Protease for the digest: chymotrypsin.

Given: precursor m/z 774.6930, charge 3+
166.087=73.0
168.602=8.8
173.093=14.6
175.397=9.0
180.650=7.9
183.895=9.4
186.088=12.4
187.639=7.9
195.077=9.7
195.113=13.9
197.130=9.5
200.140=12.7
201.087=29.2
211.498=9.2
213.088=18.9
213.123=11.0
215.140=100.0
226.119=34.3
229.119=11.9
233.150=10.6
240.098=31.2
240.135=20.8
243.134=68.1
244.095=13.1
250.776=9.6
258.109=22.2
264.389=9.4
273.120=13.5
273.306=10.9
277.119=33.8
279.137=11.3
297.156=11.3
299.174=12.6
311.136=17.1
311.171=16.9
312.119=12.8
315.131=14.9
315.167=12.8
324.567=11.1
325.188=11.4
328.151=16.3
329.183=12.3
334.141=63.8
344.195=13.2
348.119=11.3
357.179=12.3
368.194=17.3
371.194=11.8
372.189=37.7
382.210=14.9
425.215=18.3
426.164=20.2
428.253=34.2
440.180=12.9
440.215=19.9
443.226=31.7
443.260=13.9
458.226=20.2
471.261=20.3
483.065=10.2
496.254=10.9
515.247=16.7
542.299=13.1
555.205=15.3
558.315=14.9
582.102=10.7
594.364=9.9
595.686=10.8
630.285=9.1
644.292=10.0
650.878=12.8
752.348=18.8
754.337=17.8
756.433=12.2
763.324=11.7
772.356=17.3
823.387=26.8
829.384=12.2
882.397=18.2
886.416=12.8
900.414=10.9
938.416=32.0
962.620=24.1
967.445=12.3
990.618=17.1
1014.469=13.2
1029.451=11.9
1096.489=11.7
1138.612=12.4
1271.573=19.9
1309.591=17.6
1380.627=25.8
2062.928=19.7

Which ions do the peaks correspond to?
{"y1": 166.087, "y6": 752.348, "y7": 823.387, "y8": 938.416, "y11": 1309.591, "y12": 1380.627, "b2": 243.134, "b3": 371.194, "b11": 1271.573, "b18 2+": 1014.469, "y2-H2O": 277.119, "y17-H2O 2+": 967.445, "y18-NH3": 2062.928, "y19-NH3 2+": 1096.489, "a2": 215.140, "EKA-H2O internal": 311.171, "EAN internal": 315.131, "DAK internal": 315.167, "EKA internal": 329.183, "NEK internal": 372.189, "IDAK internal": 428.253, "ANEK internal": 443.226, "EKAE internal": 458.226}

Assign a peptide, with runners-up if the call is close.
IEQEANEKAEEIDAKAEEEF
Reliability: very high, 99%

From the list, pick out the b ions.
b2, b3, b11 and b18.

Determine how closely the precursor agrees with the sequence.
Compared with the calculated m/z (774.6922), the error amounts to +1.1 ppm.